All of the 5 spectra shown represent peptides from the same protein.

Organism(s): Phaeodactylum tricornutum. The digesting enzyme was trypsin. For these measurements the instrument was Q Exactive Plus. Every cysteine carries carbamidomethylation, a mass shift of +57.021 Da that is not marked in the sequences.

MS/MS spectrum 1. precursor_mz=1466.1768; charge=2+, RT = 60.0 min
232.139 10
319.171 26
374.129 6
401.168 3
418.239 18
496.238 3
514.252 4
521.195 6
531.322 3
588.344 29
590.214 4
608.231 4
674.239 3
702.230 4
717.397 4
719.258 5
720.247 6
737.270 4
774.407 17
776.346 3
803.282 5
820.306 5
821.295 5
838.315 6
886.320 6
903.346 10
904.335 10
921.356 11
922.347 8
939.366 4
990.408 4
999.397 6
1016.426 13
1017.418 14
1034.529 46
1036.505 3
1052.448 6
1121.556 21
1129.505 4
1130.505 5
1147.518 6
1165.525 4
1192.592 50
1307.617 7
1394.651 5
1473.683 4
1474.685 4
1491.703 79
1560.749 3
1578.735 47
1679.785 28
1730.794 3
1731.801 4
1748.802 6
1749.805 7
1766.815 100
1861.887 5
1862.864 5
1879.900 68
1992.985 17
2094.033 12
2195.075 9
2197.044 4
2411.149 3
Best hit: GNSDFSETTIISTSPSDASPYGEGIVSGR
Match probability: 0.99
Ions assigned: 232.139 y2 +GR | 319.171 y3 +S | 418.239 y4 +V | 531.322 y5 +I | 588.344 y6 +G | 774.407 y8 +GE | 1034.529 y10 +PY | 1121.556 y11 +S | 1192.592 y12 +A | 1307.617 y13 +D | 1394.651 y14 +S | 1491.703 y15 +P | 1578.735 y16 +S | 1679.785 y17 +T | 1766.815 y18 +S | 1879.900 y19 +I | 1992.985 y20 +I | 2094.033 y21 +T | 2195.075 y22 +T | 2411.149 y24 +SE | 374.129 b4 | 521.195 b5 +F | 608.231 b6 +S | 737.270 b7 +E | 838.315 b8 +T | 939.366 b9 +T | 1052.448 b10 +I | 1165.525 b11 +I | 1473.683 y15-H2O | 1474.685 y15-NH3 | 1748.802 y18-H2O | 1861.887 y19-H2O | 1862.864 y19-NH3 | 590.214 b6-H2O | 719.258 b7-H2O | 720.247 b7-NH3 | 820.306 b8-H2O | 821.295 b8-NH3 | 921.356 b9-H2O | 922.347 b9-NH3 | 1147.518 b11-H2O | 1749.805 y18-H2O isotope

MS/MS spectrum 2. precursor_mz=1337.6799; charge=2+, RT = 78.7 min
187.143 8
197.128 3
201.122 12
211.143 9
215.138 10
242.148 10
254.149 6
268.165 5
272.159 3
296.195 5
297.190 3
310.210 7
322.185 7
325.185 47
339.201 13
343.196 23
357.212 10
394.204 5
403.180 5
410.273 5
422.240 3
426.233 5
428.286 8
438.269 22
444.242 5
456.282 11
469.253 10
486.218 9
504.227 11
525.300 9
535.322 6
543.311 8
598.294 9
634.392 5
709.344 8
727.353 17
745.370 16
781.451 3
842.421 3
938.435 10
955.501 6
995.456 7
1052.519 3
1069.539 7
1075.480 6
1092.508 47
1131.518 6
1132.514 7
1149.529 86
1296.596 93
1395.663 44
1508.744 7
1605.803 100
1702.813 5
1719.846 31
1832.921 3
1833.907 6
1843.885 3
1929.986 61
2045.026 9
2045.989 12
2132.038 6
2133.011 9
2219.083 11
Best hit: AAVTLSSDPINPIVFGPGPNEEFFR
Match probability: 0.99
Ions assigned: 322.185 y2 +FR | 469.253 y3 +F | 598.294 y4 +E | 938.435 y7 +PNE | 995.456 y8 +G | 1092.508 y9 +P | 1149.529 y10 +G | 1296.596 y11 +F | 1395.663 y12 +V | 1508.744 y13 +I | 1605.803 y14 +P | 1719.846 y15 +N | 1832.921 y16 +I | 1929.986 y17 +P | 2045.026 y18 +D | 2132.038 y19 +S | 2219.083 y20 +S | 242.148 b3 +AAV | 343.196 b4 +T | 456.282 b5 +L | 543.311 b6 +S | 745.370 b8 +SD | 842.421 b9 +P | 955.501 b10 +I | 1069.539 b11 +N | 1075.480 y9-NH3 | 1131.518 y10-H2O | 1132.514 y10-NH3 | 1702.813 y15-NH3 | 325.185 b4-H2O | 438.269 b5-H2O | 525.300 b6-H2O | 1052.519 b11-NH3 | 428.286 a5 | 187.143 internal TL-CO | 197.128 internal TL-H2O | 201.122 internal VT | 211.143 internal PI | 215.138 internal TL | 254.149 internal AVT-H2O | 272.159 internal AVT | 310.210 internal PIV | 403.180 internal LSSD | 422.240 internal PINP | 535.322 internal PINPI | 634.392 internal PINPIV

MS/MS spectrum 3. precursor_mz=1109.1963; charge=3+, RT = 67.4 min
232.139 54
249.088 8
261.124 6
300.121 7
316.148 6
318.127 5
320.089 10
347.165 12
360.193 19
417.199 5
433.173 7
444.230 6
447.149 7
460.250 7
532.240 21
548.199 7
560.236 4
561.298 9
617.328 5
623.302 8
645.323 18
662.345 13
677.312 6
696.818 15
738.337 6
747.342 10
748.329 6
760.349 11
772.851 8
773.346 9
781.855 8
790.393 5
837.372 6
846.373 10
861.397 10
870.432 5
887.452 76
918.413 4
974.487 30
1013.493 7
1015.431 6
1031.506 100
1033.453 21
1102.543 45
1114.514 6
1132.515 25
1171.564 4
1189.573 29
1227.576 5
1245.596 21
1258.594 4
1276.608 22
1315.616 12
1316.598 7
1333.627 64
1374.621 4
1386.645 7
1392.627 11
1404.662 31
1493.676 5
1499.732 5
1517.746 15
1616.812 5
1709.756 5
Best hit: VIM[Oxidation]GDIDTGDVLM[Oxidation]TSEVLAGSSAGSPQTTLDGR
Match probability: 0.99
Ions assigned: 232.139 y2 +GR | 347.165 y3 +D | 460.250 y4 +L | 561.298 y5 +T | 662.345 y6 +T | 790.393 y7 +Q | 887.452 y8 +P | 444.230 y8++ | 974.487 y9 +S | 1031.506 y10 +G | 1102.543 y11 +A | 1189.573 y12 +S | 1276.608 y13 +S | 1333.627 y14 +G | 1404.662 y15 +A | 1517.746 y16 +L | 1616.812 y17 +V | 360.193 b3 +VIM[Oxidation] | 532.240 b5 +GD | 645.323 b6 +I | 760.349 b7 +D | 861.397 b8 +T | 918.413 b9 +G | 1033.453 b10 +D | 1132.515 b11 +V | 1245.596 b12 +L | 1392.627 b13 +M[Oxidation] | 1493.676 b14 +T | 1709.756 b16 +SE | 870.432 y8-NH3 | 1013.493 y10-H2O | 1171.564 y12-H2O | 1258.594 y13-H2O | 1315.616 y14-H2O | 1316.598 y14-NH3 | 1386.645 y15-H2O | 1499.732 y16-H2O | 1015.431 b10-H2O | 1227.576 b12-H2O | 1374.621 b13-H2O | 617.328 a6 | 249.088 internal M[Oxidation]T | 261.124 internal IM[Oxidation] | 316.148 internal SEV | 318.127 internal TSE | 320.089 internal M[Oxidation]GD | 433.173 internal IM[Oxidation]GD

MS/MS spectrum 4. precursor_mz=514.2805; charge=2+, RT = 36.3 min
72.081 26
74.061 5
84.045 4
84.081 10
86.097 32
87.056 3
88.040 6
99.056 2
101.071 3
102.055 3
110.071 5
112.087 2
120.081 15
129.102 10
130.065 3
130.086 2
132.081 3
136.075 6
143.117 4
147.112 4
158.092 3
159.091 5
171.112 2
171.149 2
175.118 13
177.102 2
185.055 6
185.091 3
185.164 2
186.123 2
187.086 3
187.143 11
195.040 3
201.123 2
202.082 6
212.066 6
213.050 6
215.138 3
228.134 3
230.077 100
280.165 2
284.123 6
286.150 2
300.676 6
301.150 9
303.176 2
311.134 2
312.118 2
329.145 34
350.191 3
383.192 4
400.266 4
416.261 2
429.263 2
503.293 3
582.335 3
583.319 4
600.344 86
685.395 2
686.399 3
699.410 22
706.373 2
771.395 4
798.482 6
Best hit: DNVVPSLGAR
Match probability: 0.99
Ions assigned: 175.118 y1 +R | 303.176 y3 +GA | 416.261 y4 +L | 503.293 y5 +S | 600.344 y6 +P | 300.676 y6++ | 699.410 y7 +V | 798.482 y8 +V | 230.077 b2 +DN | 329.145 b3 +V | 158.092 y1-NH3 | 286.150 y3-NH3 | 582.335 y6-H2O | 583.319 y6-NH3 | 212.066 b2-H2O | 213.050 b2-NH3 | 311.134 b3-H2O | 312.118 b3-NH3 | 88.040 a1 | 202.082 a2 | 301.150 a3 | 143.117 internal LG-CO | 171.112 internal LG | 185.091 internal PS | 201.123 internal SL | 72.081 V immonium | 86.097 L/I immonium | 87.056 N immonium | 112.087 R-NH3 immonium

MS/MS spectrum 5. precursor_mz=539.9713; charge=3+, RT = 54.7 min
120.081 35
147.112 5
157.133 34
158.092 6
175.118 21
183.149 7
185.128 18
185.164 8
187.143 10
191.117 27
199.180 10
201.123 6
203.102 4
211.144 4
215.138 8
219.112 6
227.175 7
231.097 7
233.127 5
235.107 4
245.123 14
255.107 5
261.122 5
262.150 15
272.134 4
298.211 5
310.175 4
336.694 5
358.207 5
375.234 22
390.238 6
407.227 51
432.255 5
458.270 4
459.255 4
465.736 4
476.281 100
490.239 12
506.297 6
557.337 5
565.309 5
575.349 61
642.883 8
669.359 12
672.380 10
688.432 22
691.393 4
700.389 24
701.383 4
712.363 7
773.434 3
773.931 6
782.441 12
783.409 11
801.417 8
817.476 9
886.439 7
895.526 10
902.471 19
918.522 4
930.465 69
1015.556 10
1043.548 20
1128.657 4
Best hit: AFDRPITELVTLSR
Match probability: 0.99
Ions assigned: 175.118 y1 +R | 262.150 y2 +S | 375.234 y3 +L | 476.281 y4 +T | 575.349 y5 +V | 688.432 y6 +L | 817.476 y7 +E | 918.522 y8 +T | 1128.657 y10 +PI | 642.883 y11++ +R | 773.931 y13++ +FD | 219.112 b2 +AF | 490.239 b4 +DR | 801.417 b7 +PIT | 930.465 b8 +E | 465.736 b8++ | 1043.548 b9 +L | 158.092 y1-NH3 | 245.123 y2-NH3 | 358.207 y3-NH3 | 458.270 y4-H2O | 459.255 y4-NH3 | 557.337 y5-H2O | 691.393 y12-H2O++ | 783.409 b7-H2O | 191.117 a2 | 902.471 a8 | 1015.556 a9 | 183.149 internal PI-CO | 187.143 internal IT-CO | 201.123 internal VT | 203.102 internal TE-CO | 211.144 internal PI | 215.138 internal IT | 231.097 internal TE | 272.134 internal DR | 120.081 F immonium
Likely co-fragmented peptide: AIILYVPYK, charge 2, m/z 540.33; its peaks: 147.112 y1 | 185.128 b2 | 298.211 b3 | 310.175 y2 | 407.227 y3 | 506.297 y4 | 669.359 y5 | 782.441 y6 | 895.526 y7

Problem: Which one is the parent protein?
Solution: Uncharacterized protein (PHATRDRAFT_44488, B7FUA4).

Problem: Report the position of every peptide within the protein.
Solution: VIMGDIDTGDVLMTSEVLAGSSAGSPQTTLDGR (116-148), AFDRPITELVTLSR (298-311), DNVVPSLGAR (312-321), AAVTLSSDPINPIVFGPGPNEEFFR (322-346), GNSDFSETTIISTSPSDASPYGEGIVSGR (347-375).

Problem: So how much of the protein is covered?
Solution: A total of 111 of 530 residues (21%).